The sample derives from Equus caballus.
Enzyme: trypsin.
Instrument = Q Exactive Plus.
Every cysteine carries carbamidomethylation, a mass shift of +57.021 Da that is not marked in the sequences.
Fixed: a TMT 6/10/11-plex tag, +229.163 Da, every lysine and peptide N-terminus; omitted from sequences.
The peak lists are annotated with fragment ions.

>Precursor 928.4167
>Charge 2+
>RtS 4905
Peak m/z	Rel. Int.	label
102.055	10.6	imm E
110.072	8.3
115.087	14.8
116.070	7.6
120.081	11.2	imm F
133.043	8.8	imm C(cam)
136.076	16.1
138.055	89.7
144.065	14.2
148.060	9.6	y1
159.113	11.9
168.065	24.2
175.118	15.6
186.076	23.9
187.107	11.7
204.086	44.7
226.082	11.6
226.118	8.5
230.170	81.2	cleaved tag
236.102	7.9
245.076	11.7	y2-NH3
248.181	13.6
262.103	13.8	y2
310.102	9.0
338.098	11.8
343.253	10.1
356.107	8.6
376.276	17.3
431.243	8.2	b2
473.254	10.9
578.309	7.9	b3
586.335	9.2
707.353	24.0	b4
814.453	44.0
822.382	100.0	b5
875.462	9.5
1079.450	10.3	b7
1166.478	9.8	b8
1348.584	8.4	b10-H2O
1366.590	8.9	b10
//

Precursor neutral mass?
The neutral mass is 1854.819 Da, from (m/z − 1.00728) × 2.

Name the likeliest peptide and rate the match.
NSFEDPCSLSVENE, firm, 99%

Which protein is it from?
VWFD domain-containing protein (A0A3Q2HF40), residues 530 to 543; it is shared, with other genes numbering 1.

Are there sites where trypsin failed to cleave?
No missed sites.

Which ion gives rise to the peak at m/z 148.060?
The ion y1 gives the peak at m/z 148.060; it corresponds to the last residue (E), charge 1+.

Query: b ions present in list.
b2, b3, b4, b5, b7, b8 and b10.